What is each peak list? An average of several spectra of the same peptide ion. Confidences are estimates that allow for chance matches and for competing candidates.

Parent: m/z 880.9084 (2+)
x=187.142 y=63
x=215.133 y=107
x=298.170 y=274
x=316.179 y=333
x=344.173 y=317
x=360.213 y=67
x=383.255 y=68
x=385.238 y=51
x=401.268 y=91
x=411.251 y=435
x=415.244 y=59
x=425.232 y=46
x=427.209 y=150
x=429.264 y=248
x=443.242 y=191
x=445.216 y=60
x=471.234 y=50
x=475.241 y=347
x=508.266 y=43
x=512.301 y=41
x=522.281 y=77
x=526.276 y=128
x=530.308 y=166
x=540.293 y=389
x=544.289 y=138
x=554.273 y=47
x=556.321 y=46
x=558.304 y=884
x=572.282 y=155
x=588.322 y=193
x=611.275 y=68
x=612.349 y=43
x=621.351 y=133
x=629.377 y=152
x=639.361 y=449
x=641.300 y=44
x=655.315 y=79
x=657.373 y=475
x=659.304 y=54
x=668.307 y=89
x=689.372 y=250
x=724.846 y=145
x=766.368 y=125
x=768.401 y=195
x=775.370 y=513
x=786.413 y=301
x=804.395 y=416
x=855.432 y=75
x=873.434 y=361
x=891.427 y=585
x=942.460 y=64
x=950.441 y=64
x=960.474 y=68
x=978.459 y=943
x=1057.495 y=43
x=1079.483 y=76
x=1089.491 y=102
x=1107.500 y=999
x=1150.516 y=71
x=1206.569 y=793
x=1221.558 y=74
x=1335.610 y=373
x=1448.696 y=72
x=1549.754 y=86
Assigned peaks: 950.441 is y8 | 1079.483 is y9 +E | 1150.516 is y10 +A | 1221.558 is y11 +A | 611.275 is b6
Proposed peptides:
#1 AAYYAAAEC[Carbamidomethyl]C[Carbamidomethyl]VVSAVR, probability 90%
Modified residues: carbamidomethylation on C9 and carbamidomethylation on C10 | Chemical formula: C75H117N21O24S2 | Bond coverage: 4 of 15 | Order not shown by the fragments: A1-A5, C9-R16

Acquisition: This one is from Zea mays. Precursor fragmentation: CID.